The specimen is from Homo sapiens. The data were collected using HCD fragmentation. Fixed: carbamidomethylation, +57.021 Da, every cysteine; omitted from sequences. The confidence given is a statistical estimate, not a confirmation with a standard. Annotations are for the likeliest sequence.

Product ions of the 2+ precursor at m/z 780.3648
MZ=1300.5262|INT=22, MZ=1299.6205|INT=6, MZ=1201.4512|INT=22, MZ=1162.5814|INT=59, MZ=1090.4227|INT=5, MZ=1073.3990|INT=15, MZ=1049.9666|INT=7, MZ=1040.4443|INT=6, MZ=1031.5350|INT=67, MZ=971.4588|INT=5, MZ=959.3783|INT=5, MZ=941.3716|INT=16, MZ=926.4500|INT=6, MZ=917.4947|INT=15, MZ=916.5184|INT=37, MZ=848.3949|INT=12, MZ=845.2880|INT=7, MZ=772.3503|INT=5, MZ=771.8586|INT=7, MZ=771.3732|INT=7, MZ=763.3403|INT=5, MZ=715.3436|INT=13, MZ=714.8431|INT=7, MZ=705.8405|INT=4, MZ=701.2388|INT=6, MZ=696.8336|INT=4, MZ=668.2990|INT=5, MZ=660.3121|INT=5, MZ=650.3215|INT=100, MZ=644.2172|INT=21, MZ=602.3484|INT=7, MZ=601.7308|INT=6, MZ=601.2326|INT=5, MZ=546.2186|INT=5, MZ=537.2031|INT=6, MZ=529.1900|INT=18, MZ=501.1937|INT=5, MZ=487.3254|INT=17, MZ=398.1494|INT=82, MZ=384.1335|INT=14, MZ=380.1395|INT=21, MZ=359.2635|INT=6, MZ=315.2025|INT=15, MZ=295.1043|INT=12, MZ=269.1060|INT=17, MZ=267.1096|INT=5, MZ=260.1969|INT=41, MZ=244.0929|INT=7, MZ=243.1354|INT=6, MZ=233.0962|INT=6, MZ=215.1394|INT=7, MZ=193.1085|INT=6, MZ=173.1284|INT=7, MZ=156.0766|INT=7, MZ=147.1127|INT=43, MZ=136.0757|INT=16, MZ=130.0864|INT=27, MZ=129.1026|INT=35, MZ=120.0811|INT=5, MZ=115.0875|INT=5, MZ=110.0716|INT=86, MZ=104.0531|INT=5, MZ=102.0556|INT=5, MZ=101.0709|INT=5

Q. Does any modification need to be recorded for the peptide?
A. None.

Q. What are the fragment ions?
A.
147.1127: y1+ +K
260.1969: y2+ +L
359.2635: y3+ +V
487.3254: y4+ +Q
602.3484: y5+ +D
916.5184: y9+
1031.5350: y10+ +D
1162.5814: y11+ +M
1299.6205: y12+ +H
650.3215: y12++
714.8431: y13++ +E
398.1494: b3+ +MEH
529.1900: b4+ +M
644.2172: b5+ +D
701.2388: b6+ +G
845.2880: b8+ +GS
1073.3990: b10+ +LD
537.2031: b10++
1201.4512: b11+ +Q
601.2326: b11++
1300.5262: b12+ +V
129.1026: y1-H2O+
130.0864: y1-NH3+
705.8405: y13-H2O++
380.1395: b3-H2O+
233.0962: a2+
501.1937: a4+
771.8586: precursor-NH3++
244.0929: int DQ
267.1096: int EH
269.1060: int HM
384.1335: int HMD
101.0709: imm. Q
102.0556: imm. E
104.0531: imm. M
110.0716: imm. H
601.7308: b11++ iso1

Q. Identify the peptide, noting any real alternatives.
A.
  MEHMDGGSLDQVLK (0.99)

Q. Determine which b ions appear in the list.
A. b3, b4, b5, b6, b8, b10, b11 and b12.